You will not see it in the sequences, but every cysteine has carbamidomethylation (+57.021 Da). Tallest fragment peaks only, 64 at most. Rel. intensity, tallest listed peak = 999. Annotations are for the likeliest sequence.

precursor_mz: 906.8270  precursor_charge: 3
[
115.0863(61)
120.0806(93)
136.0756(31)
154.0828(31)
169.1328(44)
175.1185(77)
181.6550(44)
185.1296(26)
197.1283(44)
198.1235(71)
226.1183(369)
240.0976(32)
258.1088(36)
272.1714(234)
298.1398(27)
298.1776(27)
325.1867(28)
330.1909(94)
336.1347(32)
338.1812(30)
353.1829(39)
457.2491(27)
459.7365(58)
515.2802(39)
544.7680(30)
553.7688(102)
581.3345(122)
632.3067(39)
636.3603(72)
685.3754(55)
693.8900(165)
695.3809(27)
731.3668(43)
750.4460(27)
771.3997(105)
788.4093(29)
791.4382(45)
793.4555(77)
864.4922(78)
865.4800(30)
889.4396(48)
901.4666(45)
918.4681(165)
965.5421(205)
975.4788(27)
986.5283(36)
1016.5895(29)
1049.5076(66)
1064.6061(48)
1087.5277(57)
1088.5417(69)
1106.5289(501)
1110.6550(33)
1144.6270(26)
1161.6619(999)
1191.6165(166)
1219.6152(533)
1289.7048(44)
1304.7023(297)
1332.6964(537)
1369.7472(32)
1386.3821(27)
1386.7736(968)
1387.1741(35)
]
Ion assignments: 175.1185 = y1 +R, 338.1812 = y2 +Y, 793.4555 = y6, 864.4922 = y7 +A, 965.5421 = y8 +T, 1064.6061 = y9 +V, 1161.6619 = y10 +P, 581.3345 = y10++, 1386.7736 = y12 +PQ, 693.8900 = y12++, 771.3997 = b7, 918.4681 = b8 +F, 459.7365 = b8++, 1049.5076 = b9 +M, 1106.5289 = b10 +G, 553.7688 = b10++, 1219.6152 = b11 +L, 1332.6964 = b12 +I, 1144.6270 = y10-NH3, 636.3603 = y11-H2O++, 1369.7472 = y12-NH3, 685.3754 = y12-NH3++, 544.7680 = b10-H2O++, 1191.6165 = a11, 1304.7023 = a12, 169.1328 = internal PV-CO, 185.1296 = internal LA, 197.1283 = internal PV, 198.1235 = internal PQ-CO, 226.1183 = internal PQ, 298.1776 = internal PVT, 325.1867 = internal QPV, 336.1347 = internal FMG, 120.0806 = immonium F, 136.0756 = immonium Y
Candidates:
- SRDVELAFMGLIPQPVTATQLLYR: 99%
Modifications: none
Elemental formula: C123H200N32O35S
Monoisotopic mass: 2717.4575 Da
Mass error: +0.6 ppm
Explained intensity: 82%
Bonds covered: 13 of 23
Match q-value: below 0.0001
From protein: Probable inactive lipase Rv1592c (Rv1592c, P9WK89)
Neutral mass: 2717.459 Da

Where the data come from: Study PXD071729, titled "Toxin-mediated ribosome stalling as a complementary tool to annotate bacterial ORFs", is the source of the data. The sample derives from Mycobacterium tuberculosis H37Rv. The protease here was trypsin. Spectrometer: Orbitrap Eclipse.